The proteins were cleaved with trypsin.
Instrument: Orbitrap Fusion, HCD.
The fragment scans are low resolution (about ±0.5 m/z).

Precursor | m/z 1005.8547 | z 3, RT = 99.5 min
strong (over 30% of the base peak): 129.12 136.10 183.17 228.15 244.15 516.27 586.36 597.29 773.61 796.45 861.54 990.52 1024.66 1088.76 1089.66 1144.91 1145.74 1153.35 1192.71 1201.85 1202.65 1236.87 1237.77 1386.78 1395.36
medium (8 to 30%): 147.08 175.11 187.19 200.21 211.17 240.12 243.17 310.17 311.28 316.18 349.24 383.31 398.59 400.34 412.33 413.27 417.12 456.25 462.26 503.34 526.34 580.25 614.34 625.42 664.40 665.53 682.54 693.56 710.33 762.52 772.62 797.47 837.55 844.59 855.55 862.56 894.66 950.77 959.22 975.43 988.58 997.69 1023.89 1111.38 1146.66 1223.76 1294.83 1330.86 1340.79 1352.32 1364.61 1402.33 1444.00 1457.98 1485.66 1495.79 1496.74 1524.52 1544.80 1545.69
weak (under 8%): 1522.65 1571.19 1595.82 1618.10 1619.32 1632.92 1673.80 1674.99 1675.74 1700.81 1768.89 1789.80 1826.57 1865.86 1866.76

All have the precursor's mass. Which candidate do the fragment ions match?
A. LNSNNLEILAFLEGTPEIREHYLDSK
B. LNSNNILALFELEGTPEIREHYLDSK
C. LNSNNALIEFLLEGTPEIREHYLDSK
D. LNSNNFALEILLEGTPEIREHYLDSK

Option C. Match counts for b and y ions: 14 for A, 15 for B, 20 for C and 15 for D.

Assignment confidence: very high, 98%
Annotated peaks:
129.12	y1-18
136.10	imm(Y)
147.08	y1
175.11	y3^2+
200.21	a2
211.17	b2-17
228.15	b2
349.24	y3
462.26	y4
597.29	b6-17
614.34	b6
625.42	y5
710.33	b7-17
762.52	y6
837.55	y14^2+
950.77	y16^2+
1023.89	y17^2+
1088.76	y18^2+
1144.91	y19^2+
1201.85	y20^2+
1236.87	y21^2+
1386.78	y11
1544.80	y13
1545.69	y13 isotope
1673.80	y14
1674.99	y14 isotope
1768.89	y15-18